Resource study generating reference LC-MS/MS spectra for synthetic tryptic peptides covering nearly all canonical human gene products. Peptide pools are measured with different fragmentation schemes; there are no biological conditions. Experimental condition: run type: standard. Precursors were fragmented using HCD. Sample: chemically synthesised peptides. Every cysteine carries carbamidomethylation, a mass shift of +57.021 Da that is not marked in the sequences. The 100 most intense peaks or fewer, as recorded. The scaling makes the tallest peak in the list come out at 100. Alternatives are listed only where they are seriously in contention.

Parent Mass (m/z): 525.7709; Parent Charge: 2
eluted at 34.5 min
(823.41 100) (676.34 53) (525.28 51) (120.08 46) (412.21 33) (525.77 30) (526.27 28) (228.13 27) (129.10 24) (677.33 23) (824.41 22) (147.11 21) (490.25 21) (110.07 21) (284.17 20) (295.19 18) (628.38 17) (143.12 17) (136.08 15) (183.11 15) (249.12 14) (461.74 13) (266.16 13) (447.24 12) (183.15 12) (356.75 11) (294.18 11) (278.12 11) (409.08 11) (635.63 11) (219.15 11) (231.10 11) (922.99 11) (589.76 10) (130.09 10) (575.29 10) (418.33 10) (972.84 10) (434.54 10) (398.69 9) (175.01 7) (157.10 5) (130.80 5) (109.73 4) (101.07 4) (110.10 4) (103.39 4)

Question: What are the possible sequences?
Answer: AGVFTQYHK
Confidence: 0.99
Other contenders: nothing close

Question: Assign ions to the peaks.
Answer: 101.07 [a2+]; 110.07 [immonium H]; 120.08 [immonium F]; 129.10 [y1-H2O+]; 130.09 [y1-NH3+]; 136.08 [immonium Y]; 147.11 [y1+]; 157.10 [internal GV]; 228.13 [b3+]; 249.12 [internal FT]; 284.17 [y2+]; 412.21 [y6++]; 447.24 [y3+]; 461.74 [y7++]; 490.25 [y8++]; 575.29 [y4+]; 676.34 [y5+]; 823.41 [y6+]; 824.41 [y6+ isotope]

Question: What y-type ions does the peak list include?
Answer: y1, y2, y3, y4, y5, y6, y7 and y8.

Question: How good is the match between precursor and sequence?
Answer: m/z (calc) = 525.7720; error = -2.1 ppm.

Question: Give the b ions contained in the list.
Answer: b3.

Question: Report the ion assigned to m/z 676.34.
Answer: The peak at m/z 676.34 is assigned to y5+, which represents the last 5 residues (TQYHK), charge 1+.